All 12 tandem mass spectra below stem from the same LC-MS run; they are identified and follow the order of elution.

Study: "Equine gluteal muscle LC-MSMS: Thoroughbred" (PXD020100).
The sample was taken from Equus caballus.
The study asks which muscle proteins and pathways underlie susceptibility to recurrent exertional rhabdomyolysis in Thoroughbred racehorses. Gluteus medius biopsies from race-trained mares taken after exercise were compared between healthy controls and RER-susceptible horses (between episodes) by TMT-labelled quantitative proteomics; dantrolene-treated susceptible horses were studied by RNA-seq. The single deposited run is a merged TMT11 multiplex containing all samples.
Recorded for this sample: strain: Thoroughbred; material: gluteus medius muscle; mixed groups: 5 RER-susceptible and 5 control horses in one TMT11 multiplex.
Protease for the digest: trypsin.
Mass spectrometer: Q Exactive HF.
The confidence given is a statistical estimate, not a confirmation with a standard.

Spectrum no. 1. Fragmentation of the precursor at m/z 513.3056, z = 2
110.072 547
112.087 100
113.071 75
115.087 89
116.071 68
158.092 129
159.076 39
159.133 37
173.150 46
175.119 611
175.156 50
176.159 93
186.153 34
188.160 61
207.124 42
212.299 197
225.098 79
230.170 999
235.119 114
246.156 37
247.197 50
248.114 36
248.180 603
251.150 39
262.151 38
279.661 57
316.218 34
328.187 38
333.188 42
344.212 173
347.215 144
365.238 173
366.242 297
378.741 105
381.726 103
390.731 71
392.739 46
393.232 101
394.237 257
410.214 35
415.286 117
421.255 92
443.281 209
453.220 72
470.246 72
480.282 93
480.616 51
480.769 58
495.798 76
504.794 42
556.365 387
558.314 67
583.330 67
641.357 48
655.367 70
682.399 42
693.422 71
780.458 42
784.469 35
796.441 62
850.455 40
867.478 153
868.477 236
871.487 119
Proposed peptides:
1) [+229.1629]-NVLHSAR, confident
Modified residues: a TMT 6/10/11-plex tag on the N-terminus | Formula: C41[13C]4H77N14[15N]O12 | Precursor mass error: -1.4 ppm
Peak identities: 230.170 (whole tag) | 175.119 (y1) | 110.072 (Imm-H) | 556.365 (b3) | 443.281 (b2) | 344.212 (b1) | 347.215 (b4++) | 158.092 (y1-NH3) | 415.286 (a2) | 381.726 (b5-H2O++) | 112.087 (Imm-R-NH3) | 453.220 (y4-NH3) | 470.246 (y4) | 693.422 (b4) | 390.731 (b5++) | 583.330 (y5) | 504.794 (prec-NH3++) | 682.399 (y6) | 333.188 (y3) | 780.458 (b5) | 246.156 (y2) | 316.218 (a1)

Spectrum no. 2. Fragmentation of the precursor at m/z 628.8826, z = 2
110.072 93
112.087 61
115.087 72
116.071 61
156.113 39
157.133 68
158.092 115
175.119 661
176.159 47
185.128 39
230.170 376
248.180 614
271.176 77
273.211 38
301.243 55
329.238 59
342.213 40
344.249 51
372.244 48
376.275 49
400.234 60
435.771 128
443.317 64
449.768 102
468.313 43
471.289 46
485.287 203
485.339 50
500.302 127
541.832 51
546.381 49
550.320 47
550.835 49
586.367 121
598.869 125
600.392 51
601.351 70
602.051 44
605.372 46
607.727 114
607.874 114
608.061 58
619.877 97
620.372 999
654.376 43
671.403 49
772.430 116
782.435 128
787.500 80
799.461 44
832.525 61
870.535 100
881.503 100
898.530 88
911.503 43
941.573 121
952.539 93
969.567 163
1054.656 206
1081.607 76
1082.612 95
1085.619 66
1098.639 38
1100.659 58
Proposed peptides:
1) [+229.1629]-VRGEAGVALR, confident
Modified residues: a TMT 6/10/11-plex tag on the N-terminus | Formula: C51[13C]4H98N17[15N]O15 | Precursor mass error: -4.5 ppm
Peak identities: 620.372 (prec-NH3++) | 175.119 (y1) | 230.170 (whole tag) | 485.287 (b8++) | 969.567 (b8) | 782.435 (b6-NH3) | 586.367 (y6) | 941.573 (a8) | 772.430 (y8) | 158.092 (y1-NH3) | 449.768 (b7++) | 881.503 (b7-NH3) | 870.535 (a7) | 619.877 (prec-H2O++) | 952.539 (b8-NH3) | 898.530 (b7) | 271.176 (y2-NH3) | 157.133 (AL-CO internal) | 112.087 (Imm-R-NH3) | 400.234 (b6++) | 329.238 (b1) | 301.243 (a1) | 541.832 (b9++) | 485.339 (b2) | 671.403 (b4) | 799.461 (b6) | 654.376 (b4-NH3) | 468.313 (b2-NH3) | 911.503 (y9-NH3) | 342.213 (y3-NH3) | 185.128 (AL internal)

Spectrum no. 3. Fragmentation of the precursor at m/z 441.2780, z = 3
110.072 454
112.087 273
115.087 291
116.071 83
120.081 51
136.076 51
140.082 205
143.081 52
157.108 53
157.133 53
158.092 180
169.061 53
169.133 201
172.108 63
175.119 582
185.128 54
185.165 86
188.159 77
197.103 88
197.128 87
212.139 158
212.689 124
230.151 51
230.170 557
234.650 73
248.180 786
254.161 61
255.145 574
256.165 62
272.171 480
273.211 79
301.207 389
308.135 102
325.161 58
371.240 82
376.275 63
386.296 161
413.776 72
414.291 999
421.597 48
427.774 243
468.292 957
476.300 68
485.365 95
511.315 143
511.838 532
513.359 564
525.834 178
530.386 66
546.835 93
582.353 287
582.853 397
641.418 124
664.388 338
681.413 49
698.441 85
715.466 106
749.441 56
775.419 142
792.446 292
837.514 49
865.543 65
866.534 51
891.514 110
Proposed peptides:
1) [+229.1629]-ALVQGRPVPR, confident
Modified residues: a TMT 6/10/11-plex tag on the N-terminus | Formula: C56[13C]4H105N18[15N]O14 | Precursor mass error: -5.4 ppm
Peak identities: 414.291 (b2) | 468.292 (y4) | 175.119 (y1) | 255.145 (y2-NH3) | 513.359 (b3) | 230.170 (whole tag) | 272.171 (y2) | 301.207 (b1) | 664.388 (y6-NH3) | 792.446 (y7-NH3) | 112.087 (Imm-R-NH3) | 427.774 (b6++) | 169.133 (PV-CO internal) | 158.092 (y1-NH3) | 525.834 (b8++) | 386.296 (a2) | 511.315 (y9++) | 641.418 (b4) | 891.514 (y8-NH3) | 485.365 (a3) | 197.128 (PV internal) | 698.441 (b5) | 371.240 (y3) | 273.211 (a1) | 234.650 (y4++) | 476.300 (b7++) | 254.161 (y2-H2O) | 157.108 (y1-H2O) | 681.413 (y6) | 837.514 (b6-NH3)

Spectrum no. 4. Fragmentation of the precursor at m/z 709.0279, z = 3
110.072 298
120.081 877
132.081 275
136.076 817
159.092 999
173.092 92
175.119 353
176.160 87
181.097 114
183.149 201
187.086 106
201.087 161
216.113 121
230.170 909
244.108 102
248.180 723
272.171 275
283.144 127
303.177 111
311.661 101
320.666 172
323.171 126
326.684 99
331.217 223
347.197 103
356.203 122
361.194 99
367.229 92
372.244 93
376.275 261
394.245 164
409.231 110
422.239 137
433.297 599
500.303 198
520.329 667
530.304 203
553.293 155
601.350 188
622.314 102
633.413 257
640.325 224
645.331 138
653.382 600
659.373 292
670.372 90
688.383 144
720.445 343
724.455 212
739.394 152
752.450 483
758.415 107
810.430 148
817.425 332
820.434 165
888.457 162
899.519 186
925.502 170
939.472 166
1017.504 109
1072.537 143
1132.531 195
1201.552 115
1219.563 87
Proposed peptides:
1) [+229.1629]-AAQTSEAEDSWSLSGK[+229.1629], confident
Modified residues: a TMT 6/10/11-plex tag on the N-terminus and a TMT 6/10/11-plex tag on K16 | Formula: C85[13C]8H147N21[15N]2O33 | Precursor mass error: -5.7 ppm
Peak identities: 159.092 (Imm-W) | 230.170 (whole tag) | 520.329 (y3) | 433.297 (y2) | 720.445 (y5) | 817.425 (b6) | 376.275 (y1) | 633.413 (y4) | 500.303 (b3) | 1132.531 (b9) | 601.350 (b4) | 888.457 (b7) | 688.383 (b5) | 1201.552 (b10-H2O) | 1017.504 (b8) | 372.244 (b2) | 670.372 (b5-H2O) | 1219.563 (b10)
Likely co-fragmented peptide: [+229.1629]-HADSVAELGEQIDNLQR [z=3] - 175.119 (y1) | 303.177 (y2) | 530.304 (y4) | 553.293 (b3) | 640.325 (b4) | 645.331 (y5) | 739.394 (b5) | 758.415 (y6) | 810.430 (b6) | 939.472 (b7) | 1072.537 (y9)

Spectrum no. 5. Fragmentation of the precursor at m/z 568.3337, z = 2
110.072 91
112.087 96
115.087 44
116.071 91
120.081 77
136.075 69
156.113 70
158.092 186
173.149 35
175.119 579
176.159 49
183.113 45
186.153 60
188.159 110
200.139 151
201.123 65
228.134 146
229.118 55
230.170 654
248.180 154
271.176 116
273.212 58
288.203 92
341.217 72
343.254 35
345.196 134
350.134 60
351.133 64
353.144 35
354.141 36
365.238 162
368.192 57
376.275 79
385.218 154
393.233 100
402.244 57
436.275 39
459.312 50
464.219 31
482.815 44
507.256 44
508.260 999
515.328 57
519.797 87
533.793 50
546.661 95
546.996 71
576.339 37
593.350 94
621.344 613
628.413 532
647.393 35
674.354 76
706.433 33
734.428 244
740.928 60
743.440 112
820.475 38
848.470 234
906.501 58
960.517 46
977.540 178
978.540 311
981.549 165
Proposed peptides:
1) [+229.1629]-YDIINLR, confident
Modified residues: a TMT 6/10/11-plex tag on the N-terminus | Formula: C49[13C]4H87N12[15N]O14 | Precursor mass error: -6.3 ppm
Peak identities: 508.260 (b2) | 230.170 (whole tag) | 621.344 (b3) | 175.119 (y1) | 628.413 (y5) | 734.428 (b4) | 848.470 (b5) | 158.092 (y1-NH3) | 365.238 (a1) | 385.218 (y3-NH3) | 200.139 (IN-CO internal) | 228.134 (IN internal) | 271.176 (y2-NH3) | 743.440 (y6) | 393.233 (b1) | 112.087 (Imm-R-NH3) | 593.350 (a3) | 288.203 (y2) | 341.217 (IIN internal) | 136.075 (Imm-Y) | 201.123 (DI-CO internal) | 402.244 (y3) | 515.328 (y4) | 229.118 (DI internal) | 820.475 (a5) | 706.433 (a4)

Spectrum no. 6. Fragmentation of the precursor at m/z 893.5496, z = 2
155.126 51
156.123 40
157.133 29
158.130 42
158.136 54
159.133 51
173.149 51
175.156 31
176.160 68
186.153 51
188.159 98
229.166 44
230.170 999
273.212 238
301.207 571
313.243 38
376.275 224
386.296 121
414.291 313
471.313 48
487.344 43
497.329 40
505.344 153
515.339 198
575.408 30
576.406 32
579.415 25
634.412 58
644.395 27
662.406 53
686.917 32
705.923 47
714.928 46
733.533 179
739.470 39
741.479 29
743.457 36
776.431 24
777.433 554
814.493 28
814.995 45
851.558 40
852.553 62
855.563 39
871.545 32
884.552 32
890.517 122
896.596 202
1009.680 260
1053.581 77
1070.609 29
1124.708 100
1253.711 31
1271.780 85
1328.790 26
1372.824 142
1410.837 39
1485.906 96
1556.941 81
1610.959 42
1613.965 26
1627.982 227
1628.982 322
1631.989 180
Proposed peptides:
1) [+229.1629]-ALTFDIYK[+229.1629]K[+229.1629], confident
Modified residues: a TMT 6/10/11-plex tag on the N-terminus, a TMT 6/10/11-plex tag on K8 and a TMT 6/10/11-plex tag on K9 | Formula: C77[13C]12H143N14[15N]3O20 | Precursor mass error: -9.1 ppm
Peak identities: 230.170 (whole tag) | 301.207 (b1) | 777.433 (b5) | 414.291 (b2) | 1009.680 (y4) | 273.212 (a1) | 376.275 (y1) | 896.596 (y3) | 515.339 (b3) | 733.533 (y2) | 505.344 (y4++) | 1372.824 (y7) | 890.517 (b6) | 386.296 (a2) | 1124.708 (y5) | 1485.906 (y8) | 1271.780 (y6) | 1053.581 (b7) | 634.412 (a4) | 662.406 (b4) | 705.923 (b8++) | 487.344 (a3) | 497.329 (b3-H2O) | 1410.837 (b8) | 743.457 (y8++) | 884.552 (prec-H2O++) | 686.917 (y7++) | 644.395 (b4-H2O)

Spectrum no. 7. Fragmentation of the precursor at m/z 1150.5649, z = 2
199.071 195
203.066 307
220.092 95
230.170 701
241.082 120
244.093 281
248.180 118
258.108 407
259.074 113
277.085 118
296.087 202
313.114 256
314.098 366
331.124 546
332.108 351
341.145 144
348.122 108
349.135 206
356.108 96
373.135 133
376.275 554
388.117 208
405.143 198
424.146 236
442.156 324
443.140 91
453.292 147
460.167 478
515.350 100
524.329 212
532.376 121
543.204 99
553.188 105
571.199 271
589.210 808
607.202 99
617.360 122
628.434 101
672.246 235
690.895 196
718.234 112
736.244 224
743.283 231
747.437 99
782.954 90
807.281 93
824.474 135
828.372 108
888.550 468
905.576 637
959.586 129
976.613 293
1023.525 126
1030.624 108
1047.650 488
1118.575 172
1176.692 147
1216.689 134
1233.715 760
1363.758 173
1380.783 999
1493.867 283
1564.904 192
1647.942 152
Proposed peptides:
1) [+42.0106]-SSDQEM[+15.9949]AIFGEAAPYLRK[+229.1629], confident
Modified residues: acetylation on the N-terminus, oxidation on M6 and a TMT 6/10/11-plex tag on K18 | Formula: C98[13C]4H159N24[15N]O33S | Precursor mass error: -8.9 ppm
Peak identities: 1380.783 (y10) | 589.210 (b5) | 1233.715 (y9) | 230.170 (whole tag) | 905.576 (y5) | 376.275 (y1) | 331.124 (SDQ internal) | 1047.650 (y7) | 460.167 (b4) | 888.550 (y5-NH3) | 258.108 (QE internal) | 314.098 (b3-H2O) | 332.108 (b3) | 442.156 (b4-H2O) | 203.066 (SD internal) | 976.613 (y6) | 1493.867 (y11) | 244.093 (DQ internal) | 571.199 (b5-H2O) | 313.114 (SDQ-H2O internal) | 672.246 (b6-CH4SO) | 743.283 (b7-CH4SO) | 736.244 (b6) | 405.143 (QEM[+15.9949] internal) | 690.895 (y10++) | 199.071 (b2-H2O) | 1564.904 (y12) | 1363.758 (y10-NH3) | 1118.575 (prec-CH4SO++) | 1647.942 (y13-CH4SO) | 1176.692 (y8) | 1216.689 (y9-NH3) | 373.135 (DQE internal) | 959.586 (y6-NH3) | 617.360 (y9++) | 532.376 (y2) | 277.085 (EM[+15.9949] internal) | 259.074 (EM[+15.9949]-H2O internal) | 718.234 (b6-H2O) | 348.122 (EM[+15.9949]A internal) | 1030.624 (y7-NH3) | 628.434 (y3-NH3) | 515.350 (y2-NH3) | 747.437 (y11++) | 807.281 (b7) | 443.140 (b4-NH3) | 782.954 (y12++)

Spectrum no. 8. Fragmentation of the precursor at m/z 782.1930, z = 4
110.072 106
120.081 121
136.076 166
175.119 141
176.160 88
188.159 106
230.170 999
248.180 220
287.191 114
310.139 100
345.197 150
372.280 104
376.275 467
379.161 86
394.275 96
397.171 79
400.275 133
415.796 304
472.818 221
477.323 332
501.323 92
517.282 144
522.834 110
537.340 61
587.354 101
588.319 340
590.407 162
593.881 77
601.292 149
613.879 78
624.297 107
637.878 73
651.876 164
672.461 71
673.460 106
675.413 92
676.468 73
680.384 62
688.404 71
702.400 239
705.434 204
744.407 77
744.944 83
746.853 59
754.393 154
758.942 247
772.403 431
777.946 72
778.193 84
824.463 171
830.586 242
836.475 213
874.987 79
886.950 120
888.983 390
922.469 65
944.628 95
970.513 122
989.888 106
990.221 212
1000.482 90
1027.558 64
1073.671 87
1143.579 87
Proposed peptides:
1) [+229.1629]-GITWK[+229.1629]EETLMEYLENPK[+229.1629]K[+229.1629], confident
Modified residues: a TMT 6/10/11-plex tag on the N-terminus, a TMT 6/10/11-plex tag on K5, a TMT 6/10/11-plex tag on K17 and a TMT 6/10/11-plex tag on K18 | Formula: C132[13C]16H237N27[15N]4O39S | Precursor mass error: -7.2 ppm
Peak identities: 230.170 (whole tag) | 376.275 (y1) | 888.983 (b11++) | 415.796 (y3++) | 758.942 (b9++) | 830.586 (y3) | 702.400 (b8++) | 472.818 (y4++) | 824.463 (b10++) | 136.076 (Imm-Y) | 651.876 (b7++) | 400.275 (b2) | 970.513 (b12++) | 287.191 (b1) | 522.834 (b5++) | 372.280 (a2) | 587.354 (b6++) | 944.628 (y4) | 501.323 (b3) | 675.413 (y7++) | 1073.671 (y5) | 778.193 (prec-NH3++++ isotope) | 593.881 (y6++) | 777.946 (prec-NH3++++) | 537.340 (y5++)

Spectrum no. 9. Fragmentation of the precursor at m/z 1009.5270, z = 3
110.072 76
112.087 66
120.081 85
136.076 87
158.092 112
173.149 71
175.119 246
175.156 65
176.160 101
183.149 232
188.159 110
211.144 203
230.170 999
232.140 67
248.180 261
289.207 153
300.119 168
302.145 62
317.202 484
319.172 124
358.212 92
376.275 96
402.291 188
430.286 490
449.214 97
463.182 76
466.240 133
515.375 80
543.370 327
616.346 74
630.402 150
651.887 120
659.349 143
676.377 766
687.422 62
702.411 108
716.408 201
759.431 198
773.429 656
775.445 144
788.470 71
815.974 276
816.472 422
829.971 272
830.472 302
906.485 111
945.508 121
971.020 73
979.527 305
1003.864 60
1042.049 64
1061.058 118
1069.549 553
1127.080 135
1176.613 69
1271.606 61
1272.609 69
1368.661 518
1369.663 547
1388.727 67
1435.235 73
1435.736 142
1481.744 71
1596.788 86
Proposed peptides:
1) [+229.1629]-SLLSGEEK[+229.1629]ENLPSDYMVPIFSGR, confident
Modified residues: a TMT 6/10/11-plex tag on the N-terminus and a TMT 6/10/11-plex tag on K8 | Formula: C129[13C]8H218N30[15N]2O42S | Precursor mass error: -8.1 ppm
Peak identities: 230.170 (whole tag) | 676.377 (y6) | 773.429 (b10++) | 1069.549 (y9) | 1369.663 (y12 isotope) | 1368.661 (y12) | 430.286 (b2) | 317.202 (b1) | 816.472 (b6) | 543.370 (b3) | 979.527 (b14++) | 830.472 (b11++ isotope) | 829.971 (b11++) | 175.119 (y1) | 183.149 (LP-CO internal) | 211.144 (LP internal) | 716.408 (b9++) | 402.291 (a2) | 300.119 (PSD internal) | 289.207 (a1) | 630.402 (b4) | 775.445 (y7) | 659.349 (y6-NH3) | 466.240 (y4) | 319.172 (y3) | 945.508 (b7) | 651.887 (b8++) | 1061.058 (b15++) | 158.092 (y1-NH3) | 906.485 (y8) | 449.214 (y4-NH3) | 358.212 (PIF internal) | 136.076 (Imm-Y) | 120.081 (Imm-F) | 515.375 (a3) | 463.182 (PSDY internal) | 616.346 (EEK[+229.1629] internal) | 971.020 (b14-NH3++) | 788.470 (a6) | 1481.744 (y13) | 1272.609 (y11 isotope) | 232.140 (y2) | 112.087 (Imm-R-NH3) | 687.422 (b5) | 302.145 (y3-NH3) | 1271.606 (y11) | 1003.864 (prec-NH3+++)

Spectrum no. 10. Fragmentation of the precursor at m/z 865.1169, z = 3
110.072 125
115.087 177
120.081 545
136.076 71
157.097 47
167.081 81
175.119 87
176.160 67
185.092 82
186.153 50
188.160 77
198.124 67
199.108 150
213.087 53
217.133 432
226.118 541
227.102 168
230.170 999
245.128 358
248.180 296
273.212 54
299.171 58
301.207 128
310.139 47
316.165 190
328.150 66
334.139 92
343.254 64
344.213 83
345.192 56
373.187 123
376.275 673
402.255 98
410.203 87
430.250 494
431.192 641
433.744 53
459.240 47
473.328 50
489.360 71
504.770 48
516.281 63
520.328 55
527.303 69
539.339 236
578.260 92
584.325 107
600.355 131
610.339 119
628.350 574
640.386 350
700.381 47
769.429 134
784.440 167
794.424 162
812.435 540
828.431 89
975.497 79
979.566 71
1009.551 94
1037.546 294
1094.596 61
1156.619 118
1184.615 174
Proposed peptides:
1) [+229.1629]-AEPTPSPQFPFADIPETYK[+229.1629], confident
Modified residues: a TMT 6/10/11-plex tag on the N-terminus and a TMT 6/10/11-plex tag on K19 | Formula: C116[13C]8H183N23[15N]2O35 | Precursor mass error: -8.8 ppm
Peak identities: 230.170 (whole tag) | 376.275 (y1) | 431.192 (PFAD internal) | 628.350 (b4) | 120.081 (Imm-F) | 226.118 (PQ internal) | 812.435 (b6) | 430.250 (b2) | 217.133 (FP-CO internal) | 245.128 (FP internal) | 640.386 (y3) | 1037.546 (b8) | 539.339 (y2) | 316.165 (PFA internal) | 1184.615 (b9) | 227.102 (EP internal) | 784.440 (a6) | 794.424 (b6-H2O) | 199.108 (PT internal) | 769.429 (y4) | 600.355 (a4) | 301.207 (b1) | 373.187 (PQF internal) | 610.339 (b4-H2O) | 1156.619 (a9) | 402.255 (a2) | 1009.551 (a8) | 334.139 (FAD internal) | 410.203 (PSPQ internal) | 185.092 (PS internal) | 167.081 (PS-H2O internal) | 136.076 (Imm-Y) | 979.566 (y6) | 527.303 (b3) | 198.124 (PQ-CO internal) | 328.150 (EPT internal) | 1094.596 (y7) | 273.212 (a1) | 433.744 (y5++) | 310.139 (EPT-H2O internal) | 157.097 (PS-CO internal)

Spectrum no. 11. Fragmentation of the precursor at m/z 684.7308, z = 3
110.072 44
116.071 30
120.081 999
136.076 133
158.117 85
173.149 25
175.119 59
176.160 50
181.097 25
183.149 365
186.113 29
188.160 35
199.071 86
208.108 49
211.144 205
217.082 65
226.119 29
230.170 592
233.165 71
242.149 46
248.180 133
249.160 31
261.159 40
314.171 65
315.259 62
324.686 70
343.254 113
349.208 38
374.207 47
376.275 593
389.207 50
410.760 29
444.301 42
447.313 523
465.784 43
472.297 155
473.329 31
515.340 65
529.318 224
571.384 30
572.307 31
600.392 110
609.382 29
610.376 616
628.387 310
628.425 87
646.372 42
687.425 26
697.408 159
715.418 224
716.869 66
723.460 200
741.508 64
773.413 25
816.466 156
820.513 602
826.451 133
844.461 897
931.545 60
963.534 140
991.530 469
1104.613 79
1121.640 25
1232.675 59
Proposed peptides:
1) [+229.1629]-LEGVSEFLQPLYAK[+229.1629], confident
Modified residues: a TMT 6/10/11-plex tag on the N-terminus and a TMT 6/10/11-plex tag on K14 | Formula: C91[13C]8H156N18[15N]2O26 | Precursor mass error: -0.1 ppm
Peak identities: 120.081 (Imm-F) | 844.461 (b6) | 610.376 (y3) | 820.513 (y5) | 376.275 (y1) | 230.170 (whole tag) | 447.313 (y2) | 991.530 (b7) | 183.149 (PL-CO internal) | 628.387 (b4) | 715.418 (b5) | 529.318 (b3) | 211.144 (PL internal) | 723.460 (y4) | 697.408 (b5-H2O) | 816.466 (a6) | 472.297 (b2) | 963.534 (a7) | 136.076 (Imm-Y) | 826.451 (b6-H2O) | 343.254 (b1) | 600.392 (a4) | 199.071 (SE-H2O internal) | 1104.613 (b8) | 233.165 (FL-CO internal) | 217.082 (SE internal) | 315.259 (a1) | 931.545 (y6-NH3) | 1232.675 (b9) | 374.207 (PLY internal) | 242.149 (LQ internal) | 444.301 (a2) | 261.159 (FL internal) | 226.119 (QP internal) | 410.760 (y5++) | 687.425 (a5)

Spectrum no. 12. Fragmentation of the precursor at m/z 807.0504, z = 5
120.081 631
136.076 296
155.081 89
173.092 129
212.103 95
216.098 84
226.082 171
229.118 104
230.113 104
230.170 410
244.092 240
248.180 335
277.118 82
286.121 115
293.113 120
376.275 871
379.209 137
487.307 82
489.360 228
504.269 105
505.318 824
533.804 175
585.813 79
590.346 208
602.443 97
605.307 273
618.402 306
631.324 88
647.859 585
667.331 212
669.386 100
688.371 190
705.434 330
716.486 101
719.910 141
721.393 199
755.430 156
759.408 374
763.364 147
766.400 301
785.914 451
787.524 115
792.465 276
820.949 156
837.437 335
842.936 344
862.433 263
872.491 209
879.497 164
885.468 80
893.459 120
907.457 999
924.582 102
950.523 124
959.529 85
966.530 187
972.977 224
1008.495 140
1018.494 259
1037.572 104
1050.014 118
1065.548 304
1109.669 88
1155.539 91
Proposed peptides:
1) [+229.1629]-SLEEALSQTAGITQQAIVAQNAAVQAVNAHANILK[+229.1629], fairly confident
Modified residues: a TMT 6/10/11-plex tag on the N-terminus and a TMT 6/10/11-plex tag on K35 | Formula: C169[13C]8H298N48[15N]2O56 | Precursor mass error: -1.5 ppm
Peak identities: 376.275 (y1) | 230.170 (whole tag) | 759.408 (b5) | 489.360 (y2) | 872.491 (b6) | 688.371 (b4) | 787.524 (y5) | 924.582 (y6) | 716.486 (y4) | 602.443 (y3) | 1109.669 (y8) | 959.529 (b7)